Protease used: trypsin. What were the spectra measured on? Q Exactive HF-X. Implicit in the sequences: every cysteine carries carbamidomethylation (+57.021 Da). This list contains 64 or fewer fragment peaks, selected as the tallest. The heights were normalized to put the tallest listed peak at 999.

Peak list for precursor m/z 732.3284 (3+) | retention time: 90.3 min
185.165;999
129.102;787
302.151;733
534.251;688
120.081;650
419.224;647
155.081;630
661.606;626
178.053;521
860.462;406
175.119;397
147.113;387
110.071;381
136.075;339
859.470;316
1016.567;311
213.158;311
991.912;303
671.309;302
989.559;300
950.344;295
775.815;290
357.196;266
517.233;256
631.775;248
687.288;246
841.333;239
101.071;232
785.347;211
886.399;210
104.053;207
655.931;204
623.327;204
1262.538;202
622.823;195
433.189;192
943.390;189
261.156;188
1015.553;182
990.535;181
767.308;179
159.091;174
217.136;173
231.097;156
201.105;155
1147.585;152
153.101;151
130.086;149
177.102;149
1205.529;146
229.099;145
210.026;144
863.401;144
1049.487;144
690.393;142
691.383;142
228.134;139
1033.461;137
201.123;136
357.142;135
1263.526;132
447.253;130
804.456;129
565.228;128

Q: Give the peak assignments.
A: a2 (185.165), y1-H2O (129.102), internal-PGF (302.151), y6 (534.251), imm. F (120.081), y5 (419.224), internal-PG (155.081), y19^3 (661.606), y1 (147.113), imm. H (110.071), b2 (213.158), y19^2 (991.912), y7 (671.309), y15^2 (775.815), y10^2 (517.233), y13^2 (631.775), y14-NH3^2 (687.288), y16^2 (841.333), imm. Q (101.071), y8 (785.347), y9 (886.399), imm. M (104.053), y13 (1262.538), internal-PGFM (433.189), y18^2 (943.390), y3 (261.156), y15-NH3^2 (767.308), y1-NH3 (130.086), y12 (1205.529), y10 (1033.461)

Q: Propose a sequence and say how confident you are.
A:
1. VIPGFMCQGGDFTNHN(deam)GTGGK 99%